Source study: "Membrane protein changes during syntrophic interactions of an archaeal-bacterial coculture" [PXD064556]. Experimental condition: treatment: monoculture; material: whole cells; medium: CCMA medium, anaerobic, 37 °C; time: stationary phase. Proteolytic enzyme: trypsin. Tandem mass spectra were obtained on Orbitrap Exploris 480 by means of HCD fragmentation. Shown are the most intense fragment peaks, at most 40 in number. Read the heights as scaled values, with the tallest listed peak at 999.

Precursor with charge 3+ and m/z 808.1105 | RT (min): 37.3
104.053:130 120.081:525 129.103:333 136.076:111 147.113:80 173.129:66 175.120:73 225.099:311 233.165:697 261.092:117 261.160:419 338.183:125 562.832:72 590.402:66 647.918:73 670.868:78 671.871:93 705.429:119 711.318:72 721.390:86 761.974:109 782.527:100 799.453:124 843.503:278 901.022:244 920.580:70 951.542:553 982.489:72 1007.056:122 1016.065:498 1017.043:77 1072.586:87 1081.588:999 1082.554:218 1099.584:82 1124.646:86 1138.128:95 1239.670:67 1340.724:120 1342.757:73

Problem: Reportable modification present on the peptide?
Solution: No, there is none to report.

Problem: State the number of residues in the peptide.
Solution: It has 21 residues.

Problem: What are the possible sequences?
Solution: FLMETDYIDDLKRPGVVLGIK
Match confidence: very high
Alternative assignments: none in contention

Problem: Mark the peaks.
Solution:
ion	m/z
imm M	104.053
imm F	120.081
y1-H2O	129.103
imm Y	136.076
y1	147.113
a2	233.165
internal ME	261.092
b2	261.160
y11^2	590.402
y12^2	647.918
y13^2	705.429
y19^3	721.390
y14^2	761.974
y8	782.527
y15^2	843.503
y16^2	901.022
y17^2	951.542
y18-H2O^2	1007.056
y18^2	1016.065
y19-H2O^2	1072.586
y19^2	1081.588
y20^2	1138.128
Likely also present: SHIQNMITGVTDGFEYKLVIR (3+, m/z 807.76): y1 175.120, b2 225.099, b3 338.183, b9 982.489, y9 1124.646, y11 1340.724